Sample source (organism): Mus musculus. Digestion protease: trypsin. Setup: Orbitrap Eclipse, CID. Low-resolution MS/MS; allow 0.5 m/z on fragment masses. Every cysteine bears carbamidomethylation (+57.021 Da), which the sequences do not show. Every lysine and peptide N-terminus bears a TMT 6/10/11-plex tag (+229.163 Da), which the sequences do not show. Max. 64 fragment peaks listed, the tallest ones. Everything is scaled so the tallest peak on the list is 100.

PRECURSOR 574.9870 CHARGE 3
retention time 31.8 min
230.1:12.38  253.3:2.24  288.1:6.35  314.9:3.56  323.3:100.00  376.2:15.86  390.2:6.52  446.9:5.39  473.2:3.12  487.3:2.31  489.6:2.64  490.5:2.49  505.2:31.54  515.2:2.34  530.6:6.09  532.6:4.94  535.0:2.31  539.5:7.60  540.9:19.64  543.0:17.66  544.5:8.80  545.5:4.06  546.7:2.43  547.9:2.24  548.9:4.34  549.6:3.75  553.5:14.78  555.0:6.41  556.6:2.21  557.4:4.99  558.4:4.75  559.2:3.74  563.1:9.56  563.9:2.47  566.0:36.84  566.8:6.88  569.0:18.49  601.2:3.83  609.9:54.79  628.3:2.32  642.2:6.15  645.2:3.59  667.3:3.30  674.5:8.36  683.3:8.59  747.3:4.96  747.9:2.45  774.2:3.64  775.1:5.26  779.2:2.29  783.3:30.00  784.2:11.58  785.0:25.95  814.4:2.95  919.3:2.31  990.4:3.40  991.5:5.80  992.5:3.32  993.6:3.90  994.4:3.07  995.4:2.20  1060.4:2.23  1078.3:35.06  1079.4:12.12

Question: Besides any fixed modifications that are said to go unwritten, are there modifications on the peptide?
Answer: No, none to report.

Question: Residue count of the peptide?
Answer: 10 amino acid residues.

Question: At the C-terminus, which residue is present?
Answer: It is lysine (K).

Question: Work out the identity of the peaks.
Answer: 323.3 is y3++; 609.9 is y8++; 505.2 is b2+; 569.0 is parent-H2O+++; 376.2 is y1+; 674.5 is b9++; 390.2 is b1+; 642.2 is b3+; 1060.4 is b7-H2O+

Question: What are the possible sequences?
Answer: CDHHIADLRK
Probability correct: 99%
Could also be: none

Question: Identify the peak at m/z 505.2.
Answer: It is b2+ at m/z 505.2: the first 2 residues (CD), charge 1+.